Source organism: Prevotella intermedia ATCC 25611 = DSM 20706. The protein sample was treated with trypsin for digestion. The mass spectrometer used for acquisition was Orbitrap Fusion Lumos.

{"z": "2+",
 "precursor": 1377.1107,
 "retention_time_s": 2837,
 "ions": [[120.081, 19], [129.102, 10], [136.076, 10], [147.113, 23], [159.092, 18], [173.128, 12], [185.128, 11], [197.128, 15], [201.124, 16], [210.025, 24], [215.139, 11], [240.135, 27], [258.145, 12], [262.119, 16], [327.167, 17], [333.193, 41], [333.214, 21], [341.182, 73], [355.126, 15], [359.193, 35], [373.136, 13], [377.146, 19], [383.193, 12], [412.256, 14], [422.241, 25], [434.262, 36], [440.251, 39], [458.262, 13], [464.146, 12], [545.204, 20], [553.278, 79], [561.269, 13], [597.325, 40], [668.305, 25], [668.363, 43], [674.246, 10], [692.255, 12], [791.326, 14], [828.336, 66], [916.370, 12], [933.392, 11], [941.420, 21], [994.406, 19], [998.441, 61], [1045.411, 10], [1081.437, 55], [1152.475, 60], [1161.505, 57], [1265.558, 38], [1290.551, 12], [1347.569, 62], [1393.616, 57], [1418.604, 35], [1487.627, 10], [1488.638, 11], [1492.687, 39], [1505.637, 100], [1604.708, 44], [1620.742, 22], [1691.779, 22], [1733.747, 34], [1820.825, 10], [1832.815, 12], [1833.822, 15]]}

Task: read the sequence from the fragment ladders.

Precursor m/z = 1377.1107, charge = 2+, neutral mass = 2752.207 Da.

y series (read from the C-terminus; start 19.018, water plus a proton):
y1 147.113: +128.095 = K
y2 333.193: +186.080 = W
y4 553.278: +220.085 = a gap that fits G + Y (order open)
y5 668.305: +115.027 = D
y6 828.336: +160.031 = C(+57.02)
y7 941.420: +113.084 = L/I
y8 998.441: +57.021 = G
y9 1161.505: +163.064 = Y
y10 1290.551: +129.046 = E
y11 1347.569: +57.018 = G
y12 1418.604: +71.035 = A
y13 1505.637: +87.033 = S
y14 1604.708: +99.071 = V
y15 1733.747: +129.039 = E
y16 1832.815: +99.068 = V
What is left from the last y ion to MH+: 920.40 = an unassigned stretch

The b ions, taken from the N-terminus, build up from a proton (1.007):
b 258.145: +257.138 = a gap that fits E + K, or R + T (order open)
b 359.193: +101.048 = T
b 458.262: +99.069 = V

Joining the ladders at b 458.262 and y 1832.815: 463.14 = an unassigned stretch

Putting the steps together: <257.138>TV<463.14>VEVSAGEYGLC[Carbamidomethyl]D<220.085>WK. This is not a full sequence. Read L as L or I.

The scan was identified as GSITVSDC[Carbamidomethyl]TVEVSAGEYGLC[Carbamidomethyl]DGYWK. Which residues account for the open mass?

257.138 = GSI (calculated 257.138)
463.14 = SDC[Carbamidomethyl]T (calculated 463.137)
220.085 = GY (calculated 220.085)
Whole peptide: calculated 2752.200 Da, measured 2752.207.

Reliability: near certain, 99%
Ion assignments: y1+ = 147.113; y2+ = 333.193; y4+ = 553.278; y5+ = 668.305; y6+ = 828.336; y7+ = 941.420; y8+ = 998.441; y9+ = 1161.505; y10+ = 1290.551; y11+ = 1347.569; y12+ = 1418.604; y13+ = 1505.637; y14+ = 1604.708; y15+ = 1733.747; y16+ = 1832.815; b3+ = 258.145; b4+ = 359.193; b5+ = 458.262; y1-H2O+ = 129.102; y13-H2O+ = 1487.627; b3-H2O+ = 240.135; b4-H2O+ = 341.182; b5-H2O+ = 440.251; int. SI-CO = 173.128; int. IT-H2O = 197.128; int. SI = 201.124; int. IT = 215.139; int. SDC[Carbamidomethyl]T = 464.146; immonium Y = 136.076; immonium W = 159.092; y13-H2O+ isotope = 1488.638; y16+ isotope = 1833.822